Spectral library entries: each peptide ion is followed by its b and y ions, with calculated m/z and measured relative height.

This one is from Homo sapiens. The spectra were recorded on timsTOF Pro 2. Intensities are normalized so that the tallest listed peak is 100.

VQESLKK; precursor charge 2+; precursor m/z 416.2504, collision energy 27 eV
	275.21/77 (y2)
	357.18/12 (b3)
	388.29/12 (y3)
	475.32/67 (y4)
	557.29/100 (b5)
	604.37/37 (y5)
	685.39/51 (b6)
	732.43/11 (y6)

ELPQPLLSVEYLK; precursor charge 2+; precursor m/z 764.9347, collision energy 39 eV
	340.19/33 (b3)
	423.26/38 (y3)
	468.25/6 (b4)
	552.30/34 (y4)
	651.37/6 (y5)
	678.38/17 (b6)
	738.40/47 (y6)
	851.49/27 (y7)
	964.57/11 (y8)
	1061.62/100 (y9)
	1106.61/10 (b10)
	1189.68/17 (y10)
	1286.74/6 (y11)

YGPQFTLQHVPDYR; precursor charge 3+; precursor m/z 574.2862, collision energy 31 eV
	338.18/100 (y2)
	453.21/26 (y3)
	550.26/80 (y4)
	593.27/12 (b5)
	638.33/27 (y10^2)
	649.33/6 (y5)
	694.32/6 (b6)
	750.88/34 (y12^2)
	779.39/13 (y13^2)
	786.39/48 (y6)
	914.45/12 (y7)
	1027.53/29 (y8)
	1128.58/7 (y9)
	1275.65/17 (y10)

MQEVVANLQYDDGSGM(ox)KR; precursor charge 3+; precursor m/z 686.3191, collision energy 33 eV
	260.11/19 (b2)
	389.15/100 (b3)
	522.72/20 (y9^2)
	586.75/24 (y10^2)
	594.30/29 (y5)
	651.32/30 (y6)
	658.32/25 (b6)
	700.32/23 (y12^2)
	735.84/58 (y13^2)
	766.35/22 (y7)
	881.38/24 (y8)
	899.43/41 (y16^2)
	1044.44/9 (y9)
	1172.50/37 (y10)
	1285.58/19 (y11)
	1470.66/28 (y13)

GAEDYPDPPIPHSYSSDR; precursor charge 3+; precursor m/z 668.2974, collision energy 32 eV
	373.14/66 (b4)
	536.20/44 (b5)
	579.78/41 (y10^2)
	628.31/100 (y11^2)
	685.82/12 (y12^2)
	851.36/24 (y7)
	948.42/56 (y8)
	1061.50/48 (y9)